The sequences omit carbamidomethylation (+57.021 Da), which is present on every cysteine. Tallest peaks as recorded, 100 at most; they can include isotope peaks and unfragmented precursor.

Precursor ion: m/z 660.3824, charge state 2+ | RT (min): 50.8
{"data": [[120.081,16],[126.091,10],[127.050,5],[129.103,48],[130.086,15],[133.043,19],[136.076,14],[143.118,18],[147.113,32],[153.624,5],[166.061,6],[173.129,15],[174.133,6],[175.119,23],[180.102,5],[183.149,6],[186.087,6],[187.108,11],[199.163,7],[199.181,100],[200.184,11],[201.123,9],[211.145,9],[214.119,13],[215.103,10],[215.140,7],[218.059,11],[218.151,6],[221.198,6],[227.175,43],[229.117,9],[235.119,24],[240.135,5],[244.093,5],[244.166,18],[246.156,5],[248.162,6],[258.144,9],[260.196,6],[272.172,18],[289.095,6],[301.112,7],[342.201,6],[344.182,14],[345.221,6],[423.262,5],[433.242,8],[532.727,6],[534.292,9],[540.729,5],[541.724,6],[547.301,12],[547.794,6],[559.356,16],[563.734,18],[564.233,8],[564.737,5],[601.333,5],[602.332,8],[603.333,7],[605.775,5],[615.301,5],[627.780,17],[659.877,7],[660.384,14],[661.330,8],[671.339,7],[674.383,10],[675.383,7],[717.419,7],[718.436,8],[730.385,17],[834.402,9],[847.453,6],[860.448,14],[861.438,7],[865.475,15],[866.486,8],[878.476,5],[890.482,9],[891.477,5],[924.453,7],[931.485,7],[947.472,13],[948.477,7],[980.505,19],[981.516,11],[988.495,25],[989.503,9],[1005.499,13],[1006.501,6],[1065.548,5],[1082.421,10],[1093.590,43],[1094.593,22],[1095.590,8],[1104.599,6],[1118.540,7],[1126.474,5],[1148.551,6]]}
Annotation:
y1-H2O+ 129.103
y1-NH3+ 130.086
imm(Y) 136.076
y1+ 147.113
a2+ 199.181
a2+ isotope 200.184
b2+ 227.175
y2+ 260.196
int. DGQ 301.112
int. ILD 342.201
y3+ 423.262
y7++ 433.242
y4-H2O+ 534.292
y9++ 547.301
prec++ 660.384
y7+ 865.475
y7+ isotope 866.486
y8+ 980.505
y8+ isotope 981.516
y9+ 1093.590
y9+ isotope 1094.593
y9+ 2nd isotope 1095.590
Possible peptides:
1. IILDGQKEYLK - 99%
Mods: none; Elemental formula: C61H102N14O18; Calculated mass: 1318.7497 Da; Precursor mass error: +0.5 ppm; Explained intensity: 38%; Cleavages seen: 6 of 10; Precursor neutral mass: 1318.750 Da

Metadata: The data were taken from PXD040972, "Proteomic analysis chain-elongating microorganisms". Sample details: organism: Clostridium kluyveri-dominated enrichment culture; material: cell pellet; medium: mineral medium. Protease used: trypsin. MS/MS on Q Exactive, fragmentation by HCD.